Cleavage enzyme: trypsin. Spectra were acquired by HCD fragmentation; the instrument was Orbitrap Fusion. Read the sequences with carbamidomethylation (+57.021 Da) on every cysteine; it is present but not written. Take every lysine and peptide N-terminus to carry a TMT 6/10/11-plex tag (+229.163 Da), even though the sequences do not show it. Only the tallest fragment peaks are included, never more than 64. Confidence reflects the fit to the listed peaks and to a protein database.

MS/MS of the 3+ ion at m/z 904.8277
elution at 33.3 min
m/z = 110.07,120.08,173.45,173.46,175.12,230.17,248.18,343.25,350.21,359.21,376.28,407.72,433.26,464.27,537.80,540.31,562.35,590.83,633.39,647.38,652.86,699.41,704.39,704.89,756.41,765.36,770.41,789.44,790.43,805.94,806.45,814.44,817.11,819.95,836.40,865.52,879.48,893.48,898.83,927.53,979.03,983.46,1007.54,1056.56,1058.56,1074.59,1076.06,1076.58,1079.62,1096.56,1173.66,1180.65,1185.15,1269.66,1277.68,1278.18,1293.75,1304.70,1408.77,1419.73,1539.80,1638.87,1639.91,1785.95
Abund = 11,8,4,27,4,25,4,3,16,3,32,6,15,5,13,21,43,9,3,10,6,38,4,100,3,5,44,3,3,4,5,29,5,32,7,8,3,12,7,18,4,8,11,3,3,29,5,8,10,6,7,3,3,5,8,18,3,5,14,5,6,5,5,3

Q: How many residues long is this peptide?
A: Peptide length = 16 residues.

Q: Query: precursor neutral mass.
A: 2711.461 Da; that is (m/z − 1.00728) times 3.

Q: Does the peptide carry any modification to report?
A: No modifications to list.

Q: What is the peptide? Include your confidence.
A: KYDVDTLDMVFLDHWK 0.99

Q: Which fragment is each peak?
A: y1+ (376.28); y2+ (562.35); y3+ (699.41); y3++ (350.21); y4+ (814.44); y4++ (407.72); y5+ (927.53); y5++ (464.27); y6+ (1074.59); y6++ (537.80); y7+ (1173.66); y8+ (1304.70); y8++ (652.86); y9+ (1419.73); b3+ (865.52); b3++ (433.26); b5+ (1079.62); b5++ (540.31); b6+ (1180.65); b6++ (590.83); b7+ (1293.75); b7++ (647.38); b8+ (1408.77); b8++ (704.89); b9+ (1539.80); b9++ (770.41); b10+ (1638.87); b10++ (819.95); b11+ (1785.95); b11++ (893.48); b13++ (1007.54); b14++ (1076.06); precursor-H2O+++ (898.83); H immonium (110.07); F immonium (120.08); intact tag (230.17)
Likely co-fragmented peptide: EYQDAFLFNELKGETM(ox)DTS [z=3] - b4+ (765.36); b5+ (836.40); b6+ (983.46); b7+ (1096.56)